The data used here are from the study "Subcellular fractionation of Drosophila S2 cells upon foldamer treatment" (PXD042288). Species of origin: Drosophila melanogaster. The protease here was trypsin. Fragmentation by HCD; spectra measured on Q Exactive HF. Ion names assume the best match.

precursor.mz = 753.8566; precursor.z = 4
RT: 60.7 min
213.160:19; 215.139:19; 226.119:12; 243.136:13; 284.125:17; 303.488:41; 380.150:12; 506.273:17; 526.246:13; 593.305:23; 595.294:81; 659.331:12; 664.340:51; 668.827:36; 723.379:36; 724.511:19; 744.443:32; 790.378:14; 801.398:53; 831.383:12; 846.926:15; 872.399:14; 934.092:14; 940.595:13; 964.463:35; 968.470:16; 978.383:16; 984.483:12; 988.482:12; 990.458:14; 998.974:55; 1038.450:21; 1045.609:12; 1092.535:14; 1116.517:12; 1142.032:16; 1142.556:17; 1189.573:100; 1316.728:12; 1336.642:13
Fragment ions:
- b2, 213.160
- int IE-28, 215.139
- int PQ, 226.119
- int IE, 243.136
- y4, 506.273
- y5, 593.305
- y10^2, 595.294
- y6, 664.340
- y11^2, 668.827
- y7, 801.398
- y25^3, 934.092
- y8, 964.463
- y17-17^2, 990.458
- y17^2, 998.974
- y9, 1092.535
- y21^2, 1142.032
- y10, 1189.573
- y11, 1336.642
Match: VLWDSEGSAAPGEIEIFPQYHASPFSR plus a sodium ion in place of a proton (+21.982 Da), site not determined (40%)
Measured neutral mass: 3011.397 Da